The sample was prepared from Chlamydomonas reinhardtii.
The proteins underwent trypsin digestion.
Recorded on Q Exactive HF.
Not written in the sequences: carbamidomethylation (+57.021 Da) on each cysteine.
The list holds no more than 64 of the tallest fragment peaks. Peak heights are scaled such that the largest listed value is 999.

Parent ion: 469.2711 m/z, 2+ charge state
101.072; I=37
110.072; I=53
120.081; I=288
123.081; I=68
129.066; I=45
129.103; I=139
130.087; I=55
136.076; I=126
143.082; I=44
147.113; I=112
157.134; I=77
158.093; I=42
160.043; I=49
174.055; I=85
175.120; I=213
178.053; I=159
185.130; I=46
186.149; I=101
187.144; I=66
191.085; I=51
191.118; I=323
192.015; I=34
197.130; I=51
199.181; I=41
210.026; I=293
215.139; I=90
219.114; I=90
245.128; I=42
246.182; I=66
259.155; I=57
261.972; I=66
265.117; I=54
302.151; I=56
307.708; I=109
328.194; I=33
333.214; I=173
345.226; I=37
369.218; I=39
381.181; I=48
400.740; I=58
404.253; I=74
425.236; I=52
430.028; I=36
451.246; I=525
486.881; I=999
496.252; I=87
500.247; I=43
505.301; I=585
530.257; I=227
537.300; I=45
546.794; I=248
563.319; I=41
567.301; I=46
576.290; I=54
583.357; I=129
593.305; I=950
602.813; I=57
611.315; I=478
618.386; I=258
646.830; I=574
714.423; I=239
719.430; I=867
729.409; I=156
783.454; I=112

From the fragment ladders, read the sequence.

Precursor record: m/z 469.2711 | charge 2+ | neutral mass 936.528 Da.

y ions read from the C-terminal end; the starting point is water plus a proton (19.018):
y1 147.113: +128.095 = K
y2 246.182: +99.069 = V
y3 333.214: +87.032 = S
y4 404.253: +71.039 = A
y5 505.301: +101.048 = T
y6 618.386: +113.085 = L/I
y7 719.430: +101.044 = T
The whole peptide (MH+) lies 218.10 above the last y ion, matching a gap that may be A + F (this step gives no order)

Result: {218.10}TLTASVK, incomplete where a mass is shown. Leu and Ile weigh the same, so both are written L.

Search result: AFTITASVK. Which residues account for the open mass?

Gap 218.10 -> AF (218.106)
The whole peptide comes to 936.528 Da, against 936.528 measured.

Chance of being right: 99%
Peak annotations:
147.113: y1 +K
246.182: y2 +V
333.214: y3 +S
404.253: y4 +A
505.301: y5 +T
618.386: y6 +I
719.430: y7 +T
219.114: b2 +AF
129.103: y1-H2O
130.087: y1-NH3
302.151: b3-H2O
191.118: a2
120.081: imm F